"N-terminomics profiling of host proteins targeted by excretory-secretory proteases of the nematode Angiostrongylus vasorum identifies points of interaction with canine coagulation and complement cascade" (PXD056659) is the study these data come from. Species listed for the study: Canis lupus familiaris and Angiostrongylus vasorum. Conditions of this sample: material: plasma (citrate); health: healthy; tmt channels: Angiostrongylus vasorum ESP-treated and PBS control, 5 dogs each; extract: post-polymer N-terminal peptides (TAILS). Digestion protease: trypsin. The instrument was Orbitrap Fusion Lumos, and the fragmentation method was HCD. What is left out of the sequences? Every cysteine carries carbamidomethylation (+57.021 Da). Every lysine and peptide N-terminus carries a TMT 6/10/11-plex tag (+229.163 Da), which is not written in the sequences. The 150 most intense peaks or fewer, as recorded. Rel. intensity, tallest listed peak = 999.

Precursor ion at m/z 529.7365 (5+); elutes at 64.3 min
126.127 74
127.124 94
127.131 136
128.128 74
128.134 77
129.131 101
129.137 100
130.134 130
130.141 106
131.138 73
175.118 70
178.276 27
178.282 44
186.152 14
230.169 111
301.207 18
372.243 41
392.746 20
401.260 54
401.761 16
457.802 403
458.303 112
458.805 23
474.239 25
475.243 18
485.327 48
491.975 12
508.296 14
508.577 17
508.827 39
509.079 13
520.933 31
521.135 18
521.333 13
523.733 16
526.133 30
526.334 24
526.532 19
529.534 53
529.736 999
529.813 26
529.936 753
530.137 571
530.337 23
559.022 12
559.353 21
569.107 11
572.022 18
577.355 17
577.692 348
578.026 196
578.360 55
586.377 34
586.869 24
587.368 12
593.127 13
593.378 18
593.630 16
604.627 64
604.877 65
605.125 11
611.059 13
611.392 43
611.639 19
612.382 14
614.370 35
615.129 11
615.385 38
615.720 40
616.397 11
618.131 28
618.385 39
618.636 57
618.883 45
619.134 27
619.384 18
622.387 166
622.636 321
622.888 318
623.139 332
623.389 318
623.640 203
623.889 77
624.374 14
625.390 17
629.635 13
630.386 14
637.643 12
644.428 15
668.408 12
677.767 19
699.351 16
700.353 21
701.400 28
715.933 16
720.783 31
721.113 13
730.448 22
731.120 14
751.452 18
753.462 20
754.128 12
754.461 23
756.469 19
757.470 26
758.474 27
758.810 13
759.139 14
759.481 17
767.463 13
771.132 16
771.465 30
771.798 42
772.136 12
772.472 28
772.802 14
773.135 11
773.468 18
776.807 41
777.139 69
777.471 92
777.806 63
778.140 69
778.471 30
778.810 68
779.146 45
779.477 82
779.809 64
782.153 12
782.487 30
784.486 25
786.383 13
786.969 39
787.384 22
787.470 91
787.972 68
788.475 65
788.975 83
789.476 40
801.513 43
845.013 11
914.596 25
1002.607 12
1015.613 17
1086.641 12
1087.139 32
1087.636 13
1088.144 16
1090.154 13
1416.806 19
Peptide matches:
1. AAIESIKKSDIPAKTR - high, 99%
Theoretical neutral mass: 2643.6459 Da | Intensity explained: 55% | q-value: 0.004 | Protein: Apolipoprotein C-I (APOC1, P56595) | Residues the ladder does not order: K8-D10, P12-T15
Annotation: y1 175.118, y5 801.513, y5²⁺ 401.260, y6 914.596, y6²⁺ 457.802, y9³⁺ 491.975, y10³⁺ 611.059, y12³⁺ 677.767, y13³⁺ 720.783, y14³⁺ 758.474, y15³⁺ 782.153, b1 301.207, b2 372.243, b3 485.327, b4 614.370, b5 701.400, b7²⁺ 586.377, b10³⁺ 577.692, b11³⁺ 615.385, y3-NH3 616.397, y5-NH3 784.486, y5-NH3²⁺ 392.746, prec-H2O⁵⁺ 526.133, prec-NH3⁵⁺ 526.334, prec⁵⁺ 529.736, whole tag 230.169, reporter 126.127, reporter 127.124, reporter 127.131, reporter 128.128, reporter 128.134, reporter 129.131, reporter 129.137, reporter 130.134, reporter 130.141, reporter 131.138, y5²⁺+i 401.761, y6²⁺+i 458.303, y6²⁺+2i 458.805, prec-NH3⁵⁺+i 526.532, prec⁵⁺+i 529.936, prec⁵⁺+2i 530.137, prec⁵⁺+3i 530.337, b10³⁺+i 578.026, b10³⁺+2i 578.360, b11³⁺+i 615.720, y13³⁺+i 721.113, y14³⁺+i 758.810, y14³⁺+2i 759.139, y15³⁺+i 782.487